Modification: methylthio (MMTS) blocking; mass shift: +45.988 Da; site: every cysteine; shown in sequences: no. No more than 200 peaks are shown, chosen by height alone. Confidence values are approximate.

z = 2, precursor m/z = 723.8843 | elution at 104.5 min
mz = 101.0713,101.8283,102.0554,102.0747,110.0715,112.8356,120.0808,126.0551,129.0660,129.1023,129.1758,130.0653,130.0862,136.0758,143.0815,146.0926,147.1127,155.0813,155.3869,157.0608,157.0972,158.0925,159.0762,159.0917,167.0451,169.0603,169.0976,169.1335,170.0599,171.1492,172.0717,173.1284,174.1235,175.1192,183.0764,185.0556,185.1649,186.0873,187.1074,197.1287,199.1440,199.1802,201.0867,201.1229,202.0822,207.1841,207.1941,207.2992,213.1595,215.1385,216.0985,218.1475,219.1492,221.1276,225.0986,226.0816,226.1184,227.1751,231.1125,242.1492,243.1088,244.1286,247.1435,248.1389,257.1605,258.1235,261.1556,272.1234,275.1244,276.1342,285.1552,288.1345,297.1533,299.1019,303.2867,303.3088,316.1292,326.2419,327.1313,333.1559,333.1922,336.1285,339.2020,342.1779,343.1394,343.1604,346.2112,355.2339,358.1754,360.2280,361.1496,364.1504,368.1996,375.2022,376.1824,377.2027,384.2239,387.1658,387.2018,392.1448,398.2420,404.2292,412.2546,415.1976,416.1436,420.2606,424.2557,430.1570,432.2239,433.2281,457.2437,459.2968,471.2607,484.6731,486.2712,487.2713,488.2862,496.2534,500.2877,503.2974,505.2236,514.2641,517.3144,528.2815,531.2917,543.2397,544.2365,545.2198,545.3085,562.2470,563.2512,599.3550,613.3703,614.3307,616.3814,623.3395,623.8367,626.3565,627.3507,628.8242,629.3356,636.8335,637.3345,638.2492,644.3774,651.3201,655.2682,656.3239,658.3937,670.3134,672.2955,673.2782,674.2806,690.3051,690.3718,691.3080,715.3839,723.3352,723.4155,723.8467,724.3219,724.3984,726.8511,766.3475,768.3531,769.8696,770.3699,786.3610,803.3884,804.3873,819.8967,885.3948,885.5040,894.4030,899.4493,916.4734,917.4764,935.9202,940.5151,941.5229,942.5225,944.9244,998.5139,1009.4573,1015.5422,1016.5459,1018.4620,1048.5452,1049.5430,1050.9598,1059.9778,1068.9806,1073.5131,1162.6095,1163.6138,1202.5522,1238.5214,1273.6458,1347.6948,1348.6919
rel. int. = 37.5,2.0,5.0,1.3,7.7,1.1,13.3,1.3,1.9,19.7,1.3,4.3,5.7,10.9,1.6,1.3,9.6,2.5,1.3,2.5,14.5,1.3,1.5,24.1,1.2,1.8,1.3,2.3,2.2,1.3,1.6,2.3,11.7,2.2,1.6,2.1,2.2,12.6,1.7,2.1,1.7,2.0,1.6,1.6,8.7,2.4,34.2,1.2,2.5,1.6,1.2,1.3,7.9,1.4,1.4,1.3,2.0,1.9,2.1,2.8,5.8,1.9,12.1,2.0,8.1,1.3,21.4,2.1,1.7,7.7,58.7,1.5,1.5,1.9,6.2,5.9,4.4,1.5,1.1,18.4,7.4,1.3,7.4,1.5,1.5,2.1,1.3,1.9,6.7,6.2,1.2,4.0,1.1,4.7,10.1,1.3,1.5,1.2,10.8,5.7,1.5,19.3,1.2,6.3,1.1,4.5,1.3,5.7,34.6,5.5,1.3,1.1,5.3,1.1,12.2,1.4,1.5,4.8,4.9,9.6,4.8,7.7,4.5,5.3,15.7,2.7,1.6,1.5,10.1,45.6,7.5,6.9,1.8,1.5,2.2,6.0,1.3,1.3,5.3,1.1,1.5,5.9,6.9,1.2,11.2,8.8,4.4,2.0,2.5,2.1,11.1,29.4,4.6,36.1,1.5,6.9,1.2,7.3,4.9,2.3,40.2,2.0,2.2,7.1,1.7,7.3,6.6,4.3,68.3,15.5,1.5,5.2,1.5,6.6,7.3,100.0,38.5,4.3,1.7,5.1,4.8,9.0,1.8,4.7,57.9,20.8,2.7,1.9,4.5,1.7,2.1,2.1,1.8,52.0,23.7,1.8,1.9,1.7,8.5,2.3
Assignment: VGQFVLIQGEDNK - confident
Chemical formula: C64H103N17O21 | Precursor error: +1.8 ppm | Intensity explained: 66% | Bonds covered: 12 of 12 | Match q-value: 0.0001 | Source protein: Origin recognition complex subunit 1 (Orc1, Q9Z1N2) | Protein positions: 48-60 | Species: Mus musculus | Neutral mass: 1445.754 Da
Marked peaks: {"916.4734": "y8", "803.3884": "y7", "285.1552": "b3", "1015.5422": "y9", "1162.6095": "y10", "562.2470": "y5", "917.4764": "y8 M+1", "101.0713": "imm(Q)", "690.3051": "y6", "432.2239": "b4", "673.2782": "y6-NH3", "1163.6138": "y10 M+1", "261.1556": "y2", "1016.5459": "y9 M+1", "129.1023": "a2", "404.2292": "a4", "333.1559": "GQF internal", "531.2917": "b5", "804.3873": "y7 M+1", "157.0972": "b2", "120.0808": "imm(F)", "186.0873": "GQ internal", "247.1435": "FV internal", "644.3774": "b6", "672.2955": "y6-H2O", "376.1824": "y3", "147.1127": "y1", "503.2974": "a5", "1347.6948": "y12", "257.1605": "a3", "219.1492": "FV-CO internal", "276.1342": "QF internal", "514.2641": "b5-NH3", "563.2512": "y5 M+1", "899.4493": "y8-NH3", "637.3345": "y11-H2O++ M+1", "691.3080": "y6 M+1", "358.1754": "y3-H2O", "415.1976": "b4-NH3", "360.2280": "FVL internal", "636.8335": "y11-H2O++", "430.1570": "QGED internal", "130.0862": "y1-NH3", "433.2281": "b4 M+1", "627.3507": "b6-NH3", "102.0554": "imm(E)", "505.2236": "y4", "375.2022": "QFV internal", "674.2806": "y6-NH3 M+1", "786.3610": "y7-NH3", "242.1492": "IQ internal", "213.1595": "VL internal", "1348.6919": "y12 M+1", "616.3814": "a6", "185.1649": "VL-CO internal", "248.1389": "QF-CO internal", "199.1802": "LI-CO internal", "355.2339": "LIQ internal", "227.1751": "LI internal", "244.1286": "y2-NH3", "998.5139": "y9-NH3", "1273.6458": "y11-NH3", "544.2365": "y5-H2O", "326.2419": "VLI internal", "545.2198": "y5-NH3", "488.2862": "QFVL internal", "102.0747": "imm(Q) M+1", "158.0925": "GQ-CO internal", "412.2546": "LIQG internal", "416.1436": "GEDN internal"}

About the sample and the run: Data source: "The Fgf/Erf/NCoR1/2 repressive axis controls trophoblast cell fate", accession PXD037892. This one is from Mus musculus. Recorded for this sample: strain: TSGFP trophoblast stem cell line; material: trophoblast stem cells; genotype: Tbl1x-3xFlag overexpression; treatment: PD0325901; dose: 3 µM; extract: anti-FLAG co-immunoprecipitation of nuclear extract, on-bead digest; method: Q Exactive HF. Protease: trypsin. The experiment used HCD for fragmentation.